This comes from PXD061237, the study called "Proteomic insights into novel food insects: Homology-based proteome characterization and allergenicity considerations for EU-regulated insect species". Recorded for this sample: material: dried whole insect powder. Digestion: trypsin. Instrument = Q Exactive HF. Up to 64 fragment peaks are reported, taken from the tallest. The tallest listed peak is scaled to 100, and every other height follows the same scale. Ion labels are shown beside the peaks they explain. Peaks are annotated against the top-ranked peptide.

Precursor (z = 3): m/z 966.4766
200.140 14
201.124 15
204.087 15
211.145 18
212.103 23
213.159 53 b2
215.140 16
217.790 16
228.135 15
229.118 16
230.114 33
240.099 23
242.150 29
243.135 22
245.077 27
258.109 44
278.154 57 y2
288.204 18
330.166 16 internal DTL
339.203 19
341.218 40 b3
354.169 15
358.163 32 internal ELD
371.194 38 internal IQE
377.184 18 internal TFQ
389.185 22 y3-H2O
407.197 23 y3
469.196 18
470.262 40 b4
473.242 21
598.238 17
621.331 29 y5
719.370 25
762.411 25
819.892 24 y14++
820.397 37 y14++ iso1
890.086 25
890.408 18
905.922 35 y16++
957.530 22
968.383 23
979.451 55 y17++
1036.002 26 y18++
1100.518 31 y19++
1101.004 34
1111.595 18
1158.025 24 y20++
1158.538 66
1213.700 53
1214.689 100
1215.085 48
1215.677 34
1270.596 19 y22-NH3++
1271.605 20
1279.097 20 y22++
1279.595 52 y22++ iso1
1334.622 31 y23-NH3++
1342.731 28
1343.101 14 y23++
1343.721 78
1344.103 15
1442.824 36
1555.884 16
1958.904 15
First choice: VIQELDEIFGDSDRPATFQDTLEMK
Match probability: 99%
Next best: none close
Error: +9.6 ppm
Explained intensity: 39%
Cleavages seen: 12 of 24
Neutral mass: 2896.408 Da
Stretches of unproven order: V1-I2, G10-D11, S12-D20, T21-L22, M24-K25